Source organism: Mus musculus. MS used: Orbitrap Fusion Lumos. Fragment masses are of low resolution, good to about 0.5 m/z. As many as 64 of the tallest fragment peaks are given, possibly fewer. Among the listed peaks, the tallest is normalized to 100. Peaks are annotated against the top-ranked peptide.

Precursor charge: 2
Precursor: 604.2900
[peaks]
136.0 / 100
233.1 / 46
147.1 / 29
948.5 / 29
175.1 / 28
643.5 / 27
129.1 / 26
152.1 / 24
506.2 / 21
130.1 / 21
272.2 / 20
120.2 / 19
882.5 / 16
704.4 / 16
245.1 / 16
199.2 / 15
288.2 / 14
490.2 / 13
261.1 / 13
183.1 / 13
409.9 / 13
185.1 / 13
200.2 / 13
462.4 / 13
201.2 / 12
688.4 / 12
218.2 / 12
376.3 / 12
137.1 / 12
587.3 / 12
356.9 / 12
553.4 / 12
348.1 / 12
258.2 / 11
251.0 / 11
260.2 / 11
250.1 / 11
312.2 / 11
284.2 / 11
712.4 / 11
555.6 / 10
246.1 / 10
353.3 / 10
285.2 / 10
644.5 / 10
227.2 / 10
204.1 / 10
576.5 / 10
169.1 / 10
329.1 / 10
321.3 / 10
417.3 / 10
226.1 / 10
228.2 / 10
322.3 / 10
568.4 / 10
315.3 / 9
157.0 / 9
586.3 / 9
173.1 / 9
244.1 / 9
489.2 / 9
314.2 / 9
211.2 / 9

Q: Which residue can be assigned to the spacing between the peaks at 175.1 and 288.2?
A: Between the peaks lies a gap of 113.1, matching leucine or isoleucine (L/I), for which the residue mass is 113.1.

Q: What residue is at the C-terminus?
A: The residue is arginine (R).

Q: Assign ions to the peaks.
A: 175.1 y1; 288.2 y2; 417.3 y3; 643.5 y5; 462.4 y7++; 712.4 y6-H3PO4; 882.5 y8-H3PO4; 211.2 b2-NH3; 555.6 precursor-H3PO4++; 644.5 y5 M+1

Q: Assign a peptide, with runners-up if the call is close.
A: INGLS[+79.9663]PEEIR 99%

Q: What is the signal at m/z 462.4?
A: The signal at m/z 462.4 corresponds to y7++, namely the last 7 residues (LSPEEIR), charge 2+.

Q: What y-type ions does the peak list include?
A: y1, y2, y3, y5 and y7.

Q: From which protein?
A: Katanin p60 ATPase-containing subunit A-like 1 (Katnal1, Q8K0T4), residues 434 to 443.